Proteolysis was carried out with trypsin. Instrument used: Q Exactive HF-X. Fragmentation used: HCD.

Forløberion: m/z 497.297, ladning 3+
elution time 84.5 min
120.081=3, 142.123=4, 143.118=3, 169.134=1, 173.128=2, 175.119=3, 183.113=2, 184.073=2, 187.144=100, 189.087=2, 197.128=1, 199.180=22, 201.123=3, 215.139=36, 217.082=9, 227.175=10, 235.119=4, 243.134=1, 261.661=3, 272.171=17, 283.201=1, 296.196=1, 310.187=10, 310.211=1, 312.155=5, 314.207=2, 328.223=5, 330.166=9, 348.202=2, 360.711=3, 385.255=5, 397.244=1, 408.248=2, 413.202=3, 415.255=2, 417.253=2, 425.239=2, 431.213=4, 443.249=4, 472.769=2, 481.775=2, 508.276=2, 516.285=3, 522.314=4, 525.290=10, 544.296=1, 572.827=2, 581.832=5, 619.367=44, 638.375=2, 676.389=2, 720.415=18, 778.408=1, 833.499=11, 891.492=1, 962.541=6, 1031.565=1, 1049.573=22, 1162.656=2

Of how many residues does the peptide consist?
A total of 13 residues.

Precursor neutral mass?
1488.869 Da = 3 × (m/z − 1.00728).

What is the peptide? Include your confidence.
TIILSELTPHIPR
Match probability: 99%
Other possibilities: none close

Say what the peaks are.
187.14	a(2)
619.37	y(5)
215.14	b(2)
1049.57	y(9)
199.18	II-28 internal
720.42	y(6)
272.17	y(2)
833.50	y(7)
525.29	y(9)^2+
227.18	II internal
310.19	y(5)^2+
217.08	SE internal
330.17	LSE internal
962.54	y(8)
328.22	b(3)
312.16	LSE-18 internal
385.26	y(3)
581.83	y(10)^2+
235.12	PH internal
431.21	SELT internal
443.25	ILSE internal
522.31	y(4)
261.66	y(4)^2+
201.12	LS internal
175.12	y(1)
360.71	y(6)^2+
516.29	y(9)-18^2+
189.09	SE-28 internal
1162.66	y(10)
472.77	y(8)-18^2+
417.25	y(7)^2+
638.38	y(11)^2+
173.13	LS-28 internal
572.83	y(10)-18^2+
183.11	LS-18 internal
314.21	ILS internal
481.78	y(8)^2+
348.20	PHI internal
408.25	y(7)-18^2+
296.20	ILS-18 internal
1031.57	y(9)-18
310.21	b(3)-18
243.13	EL internal
197.13	b(2)-18

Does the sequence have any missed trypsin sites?
No, none.

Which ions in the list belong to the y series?
y1, y2, y3, y4, y5, y6, y7, y8, y9, y10 and y11.